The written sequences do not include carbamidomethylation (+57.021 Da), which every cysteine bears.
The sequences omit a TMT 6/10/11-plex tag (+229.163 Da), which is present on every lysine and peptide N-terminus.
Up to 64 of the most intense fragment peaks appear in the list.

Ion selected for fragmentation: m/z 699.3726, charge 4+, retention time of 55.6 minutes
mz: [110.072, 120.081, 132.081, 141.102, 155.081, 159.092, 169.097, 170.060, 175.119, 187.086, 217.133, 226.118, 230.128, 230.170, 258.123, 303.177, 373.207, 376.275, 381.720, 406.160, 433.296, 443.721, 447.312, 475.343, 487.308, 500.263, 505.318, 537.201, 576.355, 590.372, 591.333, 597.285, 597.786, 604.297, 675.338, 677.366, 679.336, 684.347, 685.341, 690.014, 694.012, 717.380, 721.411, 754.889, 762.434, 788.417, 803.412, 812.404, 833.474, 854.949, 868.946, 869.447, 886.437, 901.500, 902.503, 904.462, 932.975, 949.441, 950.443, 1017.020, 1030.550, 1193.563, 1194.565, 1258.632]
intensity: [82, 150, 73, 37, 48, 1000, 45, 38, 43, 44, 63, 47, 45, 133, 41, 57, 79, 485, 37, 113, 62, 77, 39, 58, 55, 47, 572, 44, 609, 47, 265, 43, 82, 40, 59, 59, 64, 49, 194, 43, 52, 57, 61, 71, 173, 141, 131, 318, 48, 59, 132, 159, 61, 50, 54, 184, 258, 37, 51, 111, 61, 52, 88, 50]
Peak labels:
376.275 y1 +K
505.318 y2 +E
576.355 y3 +A
762.434 y4 +W
381.720 y4++
833.474 y5 +A
591.333 b3 +FVD
803.412 b5 +PD
904.462 b6 +T
1258.632 b9 +PWA
754.889 b11++ +HL
812.404 b12++ +D
868.946 b13++ +I
932.975 b15++ +AG
1017.020 b17++ +PA
487.308 y2-H2O
373.207 y4-NH3++
141.102 int PA-CO
155.081 int GP
169.097 int PA
226.118 int AGP
230.128 int WA-CO
258.123 int WA
110.072 immonium H
120.081 immonium F
159.092 immonium W
230.170 tag ion
869.447 b13++ iso1
Candidate peptides: {"FVDPDTPWAHLDIAGPAWAEK": "99%"}
Modified residues: only the fixed ones | Elemental formula: C126[13C]8H194N28[15N]2O35 | Monoisotopic mass: 2793.4532 Da | Matched intensity: 70% | Backbone bonds with an ion: 13 of 20 | Protein: Probable cytosol aminopeptidase (pepA, A0ABX6NJZ2) | Location: 484-504 | Protein's organism: Oceanidesulfovibrio marinus | Residues whose order the peaks leave open: F1-D3, P4-D5, P7-A9, H10-L11, A14-G15
Looks chimeric with: CDVLAIPFGCELDLSR (3+, m/z 698.69): y1 175.119, b3 604.297, b4 717.380, b5 788.417, b6 901.500, y8 949.441, y10 1193.563

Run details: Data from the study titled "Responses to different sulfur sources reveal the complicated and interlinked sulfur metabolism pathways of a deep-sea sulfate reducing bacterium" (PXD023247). The sample was prepared from Oceanidesulfovibrio marinus. Experimental condition: run type: fraction series; strain: CS1; material: cells. Proteolytic enzyme: trypsin. For these measurements the instrument was Q Exactive Plus and fragmentation was done by HCD.